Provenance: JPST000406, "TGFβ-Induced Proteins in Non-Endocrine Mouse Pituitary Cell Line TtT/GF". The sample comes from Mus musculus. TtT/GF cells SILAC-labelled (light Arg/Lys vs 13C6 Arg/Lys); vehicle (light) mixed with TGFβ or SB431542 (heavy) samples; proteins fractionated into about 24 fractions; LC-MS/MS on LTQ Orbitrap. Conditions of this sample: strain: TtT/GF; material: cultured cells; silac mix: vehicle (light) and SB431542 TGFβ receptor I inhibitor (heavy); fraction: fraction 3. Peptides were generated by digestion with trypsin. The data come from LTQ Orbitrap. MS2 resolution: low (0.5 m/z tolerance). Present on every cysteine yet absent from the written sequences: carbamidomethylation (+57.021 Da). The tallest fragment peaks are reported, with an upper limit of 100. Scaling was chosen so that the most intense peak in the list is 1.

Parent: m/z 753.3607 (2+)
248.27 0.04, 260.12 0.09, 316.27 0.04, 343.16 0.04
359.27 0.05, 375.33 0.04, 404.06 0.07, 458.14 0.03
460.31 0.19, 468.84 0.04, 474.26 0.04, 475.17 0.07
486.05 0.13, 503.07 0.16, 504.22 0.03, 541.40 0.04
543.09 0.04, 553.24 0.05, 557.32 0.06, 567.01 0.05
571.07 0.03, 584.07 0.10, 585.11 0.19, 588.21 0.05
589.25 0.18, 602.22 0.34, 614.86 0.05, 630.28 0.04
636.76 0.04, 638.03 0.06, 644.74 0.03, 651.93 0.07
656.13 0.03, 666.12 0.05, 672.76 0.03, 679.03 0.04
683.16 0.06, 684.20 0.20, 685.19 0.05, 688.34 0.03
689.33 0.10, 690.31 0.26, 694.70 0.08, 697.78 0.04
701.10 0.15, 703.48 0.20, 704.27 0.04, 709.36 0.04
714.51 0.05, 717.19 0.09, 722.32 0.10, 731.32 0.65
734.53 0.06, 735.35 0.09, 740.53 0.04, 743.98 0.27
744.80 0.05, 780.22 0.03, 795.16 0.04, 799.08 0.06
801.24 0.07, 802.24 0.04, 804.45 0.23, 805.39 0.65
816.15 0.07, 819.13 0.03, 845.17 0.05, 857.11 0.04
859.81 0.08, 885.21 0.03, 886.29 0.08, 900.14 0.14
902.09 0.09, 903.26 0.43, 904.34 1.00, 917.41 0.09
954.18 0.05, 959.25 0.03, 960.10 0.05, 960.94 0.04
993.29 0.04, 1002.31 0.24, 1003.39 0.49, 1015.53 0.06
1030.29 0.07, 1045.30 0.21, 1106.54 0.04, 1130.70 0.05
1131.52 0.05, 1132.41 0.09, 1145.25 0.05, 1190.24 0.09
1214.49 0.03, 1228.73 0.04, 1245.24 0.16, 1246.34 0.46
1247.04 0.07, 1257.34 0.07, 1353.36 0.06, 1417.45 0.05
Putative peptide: VCNEVVDTCLYK(+6) (99%)
PTMs: a heavy SILAC label on K12; Calculated mass: 1504.6997 Da; Error: +4.7 ppm; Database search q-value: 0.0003; Species: Mus musculus; Order taken from the database: V1-C2, C9-L10
Peak labels: 316.27 -> y2+, 589.25 -> y4+, 690.31 -> y5+, 805.39 -> y6+, 904.34 -> y7+, 1003.39 -> y8+, 1132.41 -> y9+, 1246.34 -> y10+, 260.12 -> b2+, 503.07 -> b4+, 602.22 -> b5+, 701.10 -> b6+, 816.15 -> b7+, 917.41 -> b8+, 1190.24 -> b10+, 1353.36 -> b11+, 886.29 -> y7-H2O+, 486.05 -> b4-NH3+, 584.07 -> b5-H2O+, 585.11 -> b5-NH3+, 683.16 -> b6-H2O+, 684.20 -> b6-NH3+, 900.14 -> b8-NH3+, 475.17 -> a4+, 504.22 -> b4+ 13C, 685.19 -> b6-NH3+ 13C